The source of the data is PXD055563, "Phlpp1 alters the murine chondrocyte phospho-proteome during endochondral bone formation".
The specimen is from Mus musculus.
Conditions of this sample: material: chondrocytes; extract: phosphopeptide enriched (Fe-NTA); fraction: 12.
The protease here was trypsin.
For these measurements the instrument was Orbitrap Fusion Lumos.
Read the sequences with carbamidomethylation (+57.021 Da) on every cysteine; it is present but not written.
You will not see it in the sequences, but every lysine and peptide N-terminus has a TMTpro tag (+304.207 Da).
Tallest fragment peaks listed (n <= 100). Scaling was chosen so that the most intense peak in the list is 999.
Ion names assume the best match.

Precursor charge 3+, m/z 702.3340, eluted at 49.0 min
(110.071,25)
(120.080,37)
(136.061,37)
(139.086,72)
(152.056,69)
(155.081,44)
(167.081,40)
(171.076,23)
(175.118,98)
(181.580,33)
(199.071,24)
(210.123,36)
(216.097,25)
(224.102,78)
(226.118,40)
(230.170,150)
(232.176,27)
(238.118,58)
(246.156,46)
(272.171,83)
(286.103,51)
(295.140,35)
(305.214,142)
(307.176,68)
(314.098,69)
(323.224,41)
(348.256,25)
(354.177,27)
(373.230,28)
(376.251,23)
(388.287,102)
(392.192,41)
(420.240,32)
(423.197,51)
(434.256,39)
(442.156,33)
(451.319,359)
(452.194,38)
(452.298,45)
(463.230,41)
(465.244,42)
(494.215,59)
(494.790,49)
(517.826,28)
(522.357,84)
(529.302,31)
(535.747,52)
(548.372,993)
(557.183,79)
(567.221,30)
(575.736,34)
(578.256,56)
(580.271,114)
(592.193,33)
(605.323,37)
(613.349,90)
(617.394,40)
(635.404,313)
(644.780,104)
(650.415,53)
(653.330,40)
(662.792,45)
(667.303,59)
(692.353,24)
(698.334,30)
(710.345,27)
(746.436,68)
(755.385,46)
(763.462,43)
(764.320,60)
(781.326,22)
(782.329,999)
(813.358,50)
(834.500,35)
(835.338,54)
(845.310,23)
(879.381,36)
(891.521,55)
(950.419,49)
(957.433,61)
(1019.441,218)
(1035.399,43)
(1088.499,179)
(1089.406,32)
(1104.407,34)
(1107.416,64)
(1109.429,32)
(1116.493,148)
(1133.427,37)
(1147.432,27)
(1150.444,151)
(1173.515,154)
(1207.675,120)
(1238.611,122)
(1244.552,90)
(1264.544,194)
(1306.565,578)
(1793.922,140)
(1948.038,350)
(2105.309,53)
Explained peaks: b4 at 782.329, y2 at 548.372, y1 at 451.319, y3 at 635.404, b7-98 at 1019.441, b9-98 at 1173.515, b8-98 at 1116.493, whole tag at 305.214, b2 at 580.271, y10-98^2 at 613.349, b10-98 at 1244.552, y4-17 at 746.436, b4-18 at 764.320, b3 at 667.303, y6 at 891.521, b6 at 950.419, y7^2 at 494.790, int PG at 155.081, y4 at 763.462, b1 at 465.244, y10-18^2 at 653.330, int PGA at 226.118, y3-18 at 617.394, b5 at 879.381, y5 at 834.500, y8-98^2 at 529.302, y4-18^2 at 373.230, int PGAQ at 354.177, int QS at 216.097
Match: CDSDPAS[Phospho]PGAQSPK [0.99]
Molecular formula: C72[13C]14H140N19[15N]4O33PS
Intensity explained: 47%
Cleavages seen: 13 of 13
Protein match: PHD finger protein 10 (Phf10, Q9D8M7)
Taxon: Mus musculus
Neutral mass: 2103.980 Da
Stretches of unproven order: none